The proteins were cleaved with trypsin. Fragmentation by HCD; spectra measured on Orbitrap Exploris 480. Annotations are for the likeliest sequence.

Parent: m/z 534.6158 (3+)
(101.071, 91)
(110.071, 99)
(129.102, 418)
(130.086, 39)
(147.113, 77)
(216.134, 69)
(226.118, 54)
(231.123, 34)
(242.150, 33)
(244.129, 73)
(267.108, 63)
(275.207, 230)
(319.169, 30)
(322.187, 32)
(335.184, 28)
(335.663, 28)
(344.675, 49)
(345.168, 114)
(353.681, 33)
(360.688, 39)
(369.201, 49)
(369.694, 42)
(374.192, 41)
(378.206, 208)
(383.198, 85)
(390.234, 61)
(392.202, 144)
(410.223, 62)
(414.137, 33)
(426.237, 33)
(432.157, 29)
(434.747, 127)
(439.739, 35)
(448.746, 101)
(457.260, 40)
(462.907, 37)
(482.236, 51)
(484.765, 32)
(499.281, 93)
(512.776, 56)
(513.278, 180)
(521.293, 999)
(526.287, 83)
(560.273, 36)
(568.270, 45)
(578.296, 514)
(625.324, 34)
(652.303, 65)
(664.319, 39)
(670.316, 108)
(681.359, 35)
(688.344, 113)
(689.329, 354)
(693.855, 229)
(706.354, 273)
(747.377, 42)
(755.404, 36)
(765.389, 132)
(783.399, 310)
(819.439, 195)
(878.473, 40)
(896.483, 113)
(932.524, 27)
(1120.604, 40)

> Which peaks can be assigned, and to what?
147.113 is y1; 275.207 is y2; 390.234 is y3; 578.296 is y5; 706.354 is y6; 353.681 is y6++; 819.439 is y7; 410.223 is y7++; 932.524 is y8; 1120.604 is y10; 625.324 is y11++; 693.855 is y12++; 462.907 is y12+++; 216.134 is b2; 482.236 is b4; 670.316 is b6; 335.663 is b6++; 783.399 is b7; 392.202 is b7++; 896.483 is b8; 448.746 is b8++; 512.776 is b9++; 664.319 is b12++; 129.102 is y1-H2O; 130.086 is y1-NH3; 688.344 is y6-H2O; 689.329 is y6-NH3; 344.675 is y6-H2O++; 345.168 is y6-NH3++; 335.184 is b3-H2O; 652.303 is b6-H2O; 765.389 is b7-H2O; 383.198 is b7-H2O++; 878.473 is b8-H2O; 439.739 is b8-H2O++; 755.404 is a7; 242.150 is internal LQ; 244.129 is internal DK; 267.108 is internal HE; 432.157 is internal QGMD; 101.071 is imm. Q; 110.071 is imm. H

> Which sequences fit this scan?
1. SKHESTLLQGMDKK (confidence 99%)